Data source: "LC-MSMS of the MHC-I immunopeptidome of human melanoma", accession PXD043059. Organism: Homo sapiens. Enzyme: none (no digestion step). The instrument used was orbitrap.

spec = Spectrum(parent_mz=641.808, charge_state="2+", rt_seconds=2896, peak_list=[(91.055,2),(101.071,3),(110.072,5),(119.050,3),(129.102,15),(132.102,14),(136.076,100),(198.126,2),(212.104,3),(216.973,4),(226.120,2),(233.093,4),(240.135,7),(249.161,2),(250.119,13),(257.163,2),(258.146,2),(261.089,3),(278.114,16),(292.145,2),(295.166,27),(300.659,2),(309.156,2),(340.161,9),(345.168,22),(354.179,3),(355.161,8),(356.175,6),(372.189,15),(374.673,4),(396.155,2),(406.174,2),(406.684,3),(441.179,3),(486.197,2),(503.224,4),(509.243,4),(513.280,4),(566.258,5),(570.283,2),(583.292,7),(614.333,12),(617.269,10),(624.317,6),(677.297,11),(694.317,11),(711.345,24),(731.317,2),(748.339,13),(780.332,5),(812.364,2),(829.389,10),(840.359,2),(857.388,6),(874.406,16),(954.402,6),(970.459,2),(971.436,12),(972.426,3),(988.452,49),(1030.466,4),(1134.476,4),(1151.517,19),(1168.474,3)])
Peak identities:
- 136.076: Imm-Y
- 988.452: b8
- 295.166: y2
- 711.345: b6
- 1151.517: b9
- 278.114: int(YN)
- 874.406: b7
- 372.189: b3
- 132.102: y1
- 250.119: int(YN-CO)
- 971.436: b8-NH3
- 694.317: b6-NH3
- 617.269: int(PNQYN)
- 340.161: int(PNQ)
- 355.161: b3-NH3
- 583.292: b5
- 240.135: b2-H2O
- 857.388: b7-NH3
- 356.175: b6++
- 566.258: b5-NH3
- 780.332: int(PNQYNY)
- 503.224: int(PNQY)
- 1134.476: b9-NH3
- 441.179: int(YNY)
- 212.104: int(NP)
- 354.179: b3-H2O
- 101.071: Imm-Q
- 406.174: int(NQY)
- 292.145: b5++
- 258.146: b2
Peptide: KENPNQYNYI - 99%
Mods: none; Calculated monoisotopic mass: 1281.5990 Da; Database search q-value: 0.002; Protein match: Cullin-4B (CUL4B, Q13620); Protein positions: 903-912; Protein's organism: Homo sapiens; Neutral mass: 1281.601 Da; Residues the ladder does not order: K1-E2, P4-N5